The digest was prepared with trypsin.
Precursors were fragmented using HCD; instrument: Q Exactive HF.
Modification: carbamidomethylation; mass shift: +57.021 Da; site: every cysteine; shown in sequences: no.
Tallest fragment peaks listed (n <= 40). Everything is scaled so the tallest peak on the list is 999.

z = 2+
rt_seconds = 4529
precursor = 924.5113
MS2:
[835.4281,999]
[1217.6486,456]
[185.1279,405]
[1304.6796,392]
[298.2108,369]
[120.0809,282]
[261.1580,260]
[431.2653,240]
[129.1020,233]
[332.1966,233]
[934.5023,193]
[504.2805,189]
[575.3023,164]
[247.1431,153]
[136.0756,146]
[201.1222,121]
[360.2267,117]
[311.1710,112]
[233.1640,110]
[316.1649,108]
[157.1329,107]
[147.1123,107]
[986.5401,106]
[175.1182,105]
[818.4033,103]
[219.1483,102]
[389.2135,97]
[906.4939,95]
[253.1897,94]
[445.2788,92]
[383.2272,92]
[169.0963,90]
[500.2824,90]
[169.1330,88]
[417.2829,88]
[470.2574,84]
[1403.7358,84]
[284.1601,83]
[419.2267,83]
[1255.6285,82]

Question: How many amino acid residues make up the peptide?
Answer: Number of residues: 17.

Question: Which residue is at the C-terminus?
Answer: K, lysine.

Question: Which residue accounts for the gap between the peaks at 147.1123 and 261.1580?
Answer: Gap: 114.0457 | Match: asparagine (N) | Residue mass: 114.0429

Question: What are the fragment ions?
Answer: 147.1123 (y1), 261.1580 (y2), 389.2135 (y3), 835.4281 (y7), 934.5023 (y8), 1217.6486 (y11), 1304.6796 (y12), 1403.7358 (y13), 185.1279 (b2), 298.2108 (b3), 445.2788 (b4), 129.1020 (y1-H2O), 818.4033 (y7-NH3), 157.1329 (a2), 417.2829 (a4), 219.1483 (int. FV-CO), 247.1431 (int. FV), 284.1601 (int. VSP), 332.1966 (int. AIF), 360.2267 (int. IFV), 383.2272 (int. PSVV), 431.2653 (int. AIFV), 120.0809 (imm. F), 136.0756 (imm. Y)

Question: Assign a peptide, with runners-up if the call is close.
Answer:
1. IAIFVSPSVVPYSVQNK (secure, 99%)

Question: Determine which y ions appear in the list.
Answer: y1, y2, y3, y7, y8, y11, y12 and y13.

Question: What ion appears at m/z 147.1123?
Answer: m/z 147.1123 corresponds to y1, i.e. the last residue (K), charge 1+.

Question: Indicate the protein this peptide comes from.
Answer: Tip-associated protein (Nxf2, Q4ZGD8), residues 193 to 209.

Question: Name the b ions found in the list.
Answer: b2, b3 and b4.